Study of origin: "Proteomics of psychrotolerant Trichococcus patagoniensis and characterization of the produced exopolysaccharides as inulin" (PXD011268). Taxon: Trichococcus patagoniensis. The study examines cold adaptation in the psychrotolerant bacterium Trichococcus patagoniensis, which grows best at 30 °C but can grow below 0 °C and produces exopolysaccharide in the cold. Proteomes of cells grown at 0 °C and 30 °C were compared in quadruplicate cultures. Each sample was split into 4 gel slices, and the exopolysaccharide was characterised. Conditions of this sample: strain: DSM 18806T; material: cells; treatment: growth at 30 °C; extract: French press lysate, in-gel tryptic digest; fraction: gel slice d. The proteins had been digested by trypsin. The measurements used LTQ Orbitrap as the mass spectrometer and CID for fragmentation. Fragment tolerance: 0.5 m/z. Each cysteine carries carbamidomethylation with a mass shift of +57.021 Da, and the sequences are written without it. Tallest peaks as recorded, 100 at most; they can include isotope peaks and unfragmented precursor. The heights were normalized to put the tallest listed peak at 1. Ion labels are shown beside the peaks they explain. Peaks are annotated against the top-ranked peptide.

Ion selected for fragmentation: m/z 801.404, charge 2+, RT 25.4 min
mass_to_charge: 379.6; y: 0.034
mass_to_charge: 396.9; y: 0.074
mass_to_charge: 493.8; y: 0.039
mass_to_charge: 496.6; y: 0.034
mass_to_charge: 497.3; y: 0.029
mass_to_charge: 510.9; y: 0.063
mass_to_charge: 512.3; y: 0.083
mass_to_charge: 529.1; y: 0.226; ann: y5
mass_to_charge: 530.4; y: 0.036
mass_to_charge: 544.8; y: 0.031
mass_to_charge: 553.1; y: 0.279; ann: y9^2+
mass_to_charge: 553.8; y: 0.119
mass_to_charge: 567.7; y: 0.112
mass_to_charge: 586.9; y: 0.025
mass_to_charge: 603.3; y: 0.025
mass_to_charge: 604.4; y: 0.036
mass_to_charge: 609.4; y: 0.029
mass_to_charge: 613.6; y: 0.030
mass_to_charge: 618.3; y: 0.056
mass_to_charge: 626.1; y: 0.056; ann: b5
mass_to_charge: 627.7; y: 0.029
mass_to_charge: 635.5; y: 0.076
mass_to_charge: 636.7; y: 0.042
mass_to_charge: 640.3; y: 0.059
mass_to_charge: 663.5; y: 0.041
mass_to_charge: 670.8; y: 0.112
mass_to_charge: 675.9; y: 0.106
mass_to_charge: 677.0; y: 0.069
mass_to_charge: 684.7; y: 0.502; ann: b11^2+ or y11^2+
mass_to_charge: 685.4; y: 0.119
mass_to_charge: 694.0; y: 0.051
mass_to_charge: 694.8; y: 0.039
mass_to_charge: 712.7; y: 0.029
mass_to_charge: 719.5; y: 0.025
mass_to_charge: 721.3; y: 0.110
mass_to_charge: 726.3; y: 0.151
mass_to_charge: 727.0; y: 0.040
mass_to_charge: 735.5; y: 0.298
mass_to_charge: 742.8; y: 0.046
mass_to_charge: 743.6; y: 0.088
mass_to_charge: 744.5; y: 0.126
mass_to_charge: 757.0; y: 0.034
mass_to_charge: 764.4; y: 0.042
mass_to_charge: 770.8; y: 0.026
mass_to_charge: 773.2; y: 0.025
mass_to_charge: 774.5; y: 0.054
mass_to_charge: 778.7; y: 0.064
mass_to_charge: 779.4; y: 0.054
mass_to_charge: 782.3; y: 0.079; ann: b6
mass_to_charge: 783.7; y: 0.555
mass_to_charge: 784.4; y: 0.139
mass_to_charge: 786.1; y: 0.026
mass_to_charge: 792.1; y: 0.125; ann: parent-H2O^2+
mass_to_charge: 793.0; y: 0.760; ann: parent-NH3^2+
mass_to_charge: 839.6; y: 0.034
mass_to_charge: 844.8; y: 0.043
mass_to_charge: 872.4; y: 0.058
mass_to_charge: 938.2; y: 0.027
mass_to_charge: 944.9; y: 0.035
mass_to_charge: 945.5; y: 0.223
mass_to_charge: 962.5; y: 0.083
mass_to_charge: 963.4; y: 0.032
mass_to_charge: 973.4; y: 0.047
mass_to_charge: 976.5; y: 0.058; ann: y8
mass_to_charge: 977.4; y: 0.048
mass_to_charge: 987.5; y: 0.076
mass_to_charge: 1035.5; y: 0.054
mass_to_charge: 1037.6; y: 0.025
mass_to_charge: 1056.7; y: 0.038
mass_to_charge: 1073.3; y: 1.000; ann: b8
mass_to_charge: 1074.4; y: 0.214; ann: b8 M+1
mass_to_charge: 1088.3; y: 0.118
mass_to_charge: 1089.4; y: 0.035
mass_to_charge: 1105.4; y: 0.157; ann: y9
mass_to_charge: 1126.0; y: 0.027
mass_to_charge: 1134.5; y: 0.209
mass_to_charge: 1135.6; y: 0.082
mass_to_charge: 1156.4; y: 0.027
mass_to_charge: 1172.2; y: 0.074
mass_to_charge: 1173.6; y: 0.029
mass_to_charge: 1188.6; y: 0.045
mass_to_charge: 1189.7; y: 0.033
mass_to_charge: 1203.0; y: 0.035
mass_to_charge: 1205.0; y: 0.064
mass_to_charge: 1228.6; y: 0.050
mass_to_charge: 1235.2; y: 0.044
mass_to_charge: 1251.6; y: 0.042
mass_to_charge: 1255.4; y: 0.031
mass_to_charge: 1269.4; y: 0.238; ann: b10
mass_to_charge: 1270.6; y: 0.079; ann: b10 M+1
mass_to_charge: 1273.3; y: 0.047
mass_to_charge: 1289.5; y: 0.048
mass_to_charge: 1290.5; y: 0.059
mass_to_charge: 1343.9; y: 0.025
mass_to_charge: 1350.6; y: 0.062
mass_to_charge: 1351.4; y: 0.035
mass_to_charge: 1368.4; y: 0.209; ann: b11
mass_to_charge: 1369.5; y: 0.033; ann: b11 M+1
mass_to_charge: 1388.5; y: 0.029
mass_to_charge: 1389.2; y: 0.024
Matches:
- YAFDERYKPVVTN (0.99)
Modifications: none
Molecular formula: C74H108N18O22
Backbone bonds with an ion: 6 of 12
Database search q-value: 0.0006
From protein: Glutamate synthase (NADH) large subunit (C8U37_10539, A0A2T5IMV9)
Protein positions: 1513-1525
Species: Trichococcus patagoniensis
Observed mass: 1600.793 Da
Stretches of unproven order: Y1-D4, Y7-K8, P9-V10, T12-N13